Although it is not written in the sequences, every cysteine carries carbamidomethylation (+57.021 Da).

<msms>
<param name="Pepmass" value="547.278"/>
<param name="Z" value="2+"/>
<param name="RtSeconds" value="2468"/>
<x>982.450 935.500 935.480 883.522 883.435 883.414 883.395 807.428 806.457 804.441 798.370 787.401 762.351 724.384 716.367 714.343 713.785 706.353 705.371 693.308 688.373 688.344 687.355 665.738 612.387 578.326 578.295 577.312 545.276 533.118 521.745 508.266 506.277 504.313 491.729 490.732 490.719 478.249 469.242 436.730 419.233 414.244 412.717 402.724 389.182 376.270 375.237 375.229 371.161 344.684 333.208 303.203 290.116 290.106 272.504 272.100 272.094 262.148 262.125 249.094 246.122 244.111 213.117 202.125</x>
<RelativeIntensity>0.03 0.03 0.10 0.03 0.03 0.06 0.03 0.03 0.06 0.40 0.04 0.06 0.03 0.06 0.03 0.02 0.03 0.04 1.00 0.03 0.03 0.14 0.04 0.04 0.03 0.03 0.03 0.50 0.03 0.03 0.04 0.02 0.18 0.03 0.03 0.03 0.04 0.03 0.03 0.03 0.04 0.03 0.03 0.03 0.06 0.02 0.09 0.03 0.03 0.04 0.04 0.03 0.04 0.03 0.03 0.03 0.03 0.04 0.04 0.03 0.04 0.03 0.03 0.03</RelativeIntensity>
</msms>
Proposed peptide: GTMVQAMLSR
Match confidence: very high
Modified residues: none | Elemental formula: C44H80N14O14S2 | Calculated mass: 1092.5420 Da | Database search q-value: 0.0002 | Source protein: Crotonobetainyl-CoA reductase (NEF87_000713, A0ABY6HLN8) | Organism: Candidatus Lokiarchaeum | Residues whose order the peaks leave open: G1-T2, S9-R10
Peak labels: 262.13 = a3, 262.15 = y2, 290.12 = b3, 375.24 = y3, 389.18 = b4, 402.72 = y7 2+, 506.28 = y4, 577.31 = y5, 687.36 = y6-H2O, 688.34 = y6-NH3, 705.37 = y6, 787.40 = y7-NH3, 804.44 = y7, 935.48 = y8

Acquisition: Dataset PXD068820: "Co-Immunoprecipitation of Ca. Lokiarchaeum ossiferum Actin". The specimen is from Candidatus Lokiarchaeum ossiferum. Mild formaldehyde crosslinking, detergent lysis, anti-Lokiactin or IgG magnetic-bead IP; on-bead LysC/trypsin digestion, C18 StageTips; nanoLC (Aurora C18, 60 min gradient) on timsTOF HT in DDA-PASEF mode; FragPipe label-free quantification. Sample details: material: formaldehyde-crosslinked cell lysate; treatment: IgG beads (control); extract: immunoprecipitation, on-bead digest. Proteolytic enzyme: trypsin. Acquisition was done on timsTOF HT.